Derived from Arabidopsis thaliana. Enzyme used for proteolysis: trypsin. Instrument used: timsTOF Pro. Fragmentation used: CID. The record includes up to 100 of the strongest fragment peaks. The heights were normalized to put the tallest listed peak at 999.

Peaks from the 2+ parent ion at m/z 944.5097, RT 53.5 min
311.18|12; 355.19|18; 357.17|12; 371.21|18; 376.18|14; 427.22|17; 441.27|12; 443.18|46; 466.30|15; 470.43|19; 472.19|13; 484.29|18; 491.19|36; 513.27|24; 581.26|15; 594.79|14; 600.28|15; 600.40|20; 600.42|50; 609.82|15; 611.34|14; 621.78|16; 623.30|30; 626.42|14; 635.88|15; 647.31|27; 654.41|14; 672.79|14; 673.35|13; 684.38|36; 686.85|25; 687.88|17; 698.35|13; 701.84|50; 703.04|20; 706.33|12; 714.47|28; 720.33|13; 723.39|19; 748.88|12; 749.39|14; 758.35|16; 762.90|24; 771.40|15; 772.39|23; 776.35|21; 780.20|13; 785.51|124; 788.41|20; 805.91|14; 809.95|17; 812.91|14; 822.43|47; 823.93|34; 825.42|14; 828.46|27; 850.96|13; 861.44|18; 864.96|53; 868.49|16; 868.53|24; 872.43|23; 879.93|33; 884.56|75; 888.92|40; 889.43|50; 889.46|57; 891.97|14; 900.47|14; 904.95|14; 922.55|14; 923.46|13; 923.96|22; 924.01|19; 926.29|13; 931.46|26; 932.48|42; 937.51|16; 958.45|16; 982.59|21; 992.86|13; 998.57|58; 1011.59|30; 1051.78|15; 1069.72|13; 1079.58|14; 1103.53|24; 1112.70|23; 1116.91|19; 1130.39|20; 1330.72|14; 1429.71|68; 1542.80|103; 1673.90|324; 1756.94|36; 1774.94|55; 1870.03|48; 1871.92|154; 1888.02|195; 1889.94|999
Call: LTPDYDALDVANK(+57.02)IGII
Certainty: moderate
Measured neutral mass: 1887.005 Da
Explained peaks: [(1673.90, "y15"), (1888.02, "precursor"), (785.51, "y7"), (884.56, "y8"), (1774.94, "y16"), (889.43, "b8"), (822.43, "b15²⁺"), (1756.94, "b16"), (1103.53, "b10"), (776.35, "b7"), (600.40, "y5"), (861.44, "a8"), (427.22, "b4"), (758.35, "b7-H2O")]